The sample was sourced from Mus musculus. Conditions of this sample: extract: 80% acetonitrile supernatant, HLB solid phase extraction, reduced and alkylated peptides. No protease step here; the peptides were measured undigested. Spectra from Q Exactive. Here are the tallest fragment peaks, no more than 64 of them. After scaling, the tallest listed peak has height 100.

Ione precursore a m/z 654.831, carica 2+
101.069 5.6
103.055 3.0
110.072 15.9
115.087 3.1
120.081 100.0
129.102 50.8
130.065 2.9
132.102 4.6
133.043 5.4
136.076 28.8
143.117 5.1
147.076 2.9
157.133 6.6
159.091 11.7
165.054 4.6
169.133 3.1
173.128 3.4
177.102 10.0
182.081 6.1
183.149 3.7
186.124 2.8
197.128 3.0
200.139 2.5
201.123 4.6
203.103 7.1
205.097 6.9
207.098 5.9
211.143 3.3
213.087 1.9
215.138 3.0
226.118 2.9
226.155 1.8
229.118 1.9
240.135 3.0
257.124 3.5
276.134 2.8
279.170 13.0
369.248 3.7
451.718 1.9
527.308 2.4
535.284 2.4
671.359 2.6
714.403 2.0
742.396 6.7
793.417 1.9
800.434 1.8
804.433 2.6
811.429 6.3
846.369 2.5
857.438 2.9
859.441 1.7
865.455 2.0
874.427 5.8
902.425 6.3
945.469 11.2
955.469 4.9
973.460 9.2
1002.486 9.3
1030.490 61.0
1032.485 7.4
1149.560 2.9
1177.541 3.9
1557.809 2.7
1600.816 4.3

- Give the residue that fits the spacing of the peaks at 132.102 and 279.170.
  Here the gap is 147.068, a match for phenylalanine (F) with its residue mass of 147.068.

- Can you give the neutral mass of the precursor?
  Applying (m/z − 1.00728) × 2 yields 1307.647 Da.

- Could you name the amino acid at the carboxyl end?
  Leucine or isoleucine, written L/I.

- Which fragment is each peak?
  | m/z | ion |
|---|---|
| 132.102 | y1 +L |
| 279.170 | y2 +F |
| 527.308 | b4 |
| 671.359 | b6 +GS |
| 742.396 | b7 +A |
| 902.425 | b8 +C[Carbamidomethyl] |
| 451.718 | b8(2+) |
| 973.460 | b9 +A |
| 1030.490 | b10 +G |
| 1177.541 | b11 +F |
| 157.133 | a2 |
| 714.403 | a7 |
| 874.427 | a8 |
| 945.469 | a9 |
| 1002.486 | a10 |
| 1149.560 | a11 |
| 177.102 | int GF-CO |
| 205.097 | int GF |
| 276.134 | int AGF |
| 120.081 | imm. F |
| 133.043 | imm. C(cam) |
| 159.091 | imm. W |

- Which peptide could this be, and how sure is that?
  ALWRGSAC[Carbamidomethyl]AGFL (0.99)

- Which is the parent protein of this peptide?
  ADP-dependent glucokinase (Adpgk, Q8VDL4), residues 2 to 13.

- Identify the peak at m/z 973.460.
  m/z 973.460 is due to b9, that is, the first 9 residues (ALWRGSACA), charge 1+.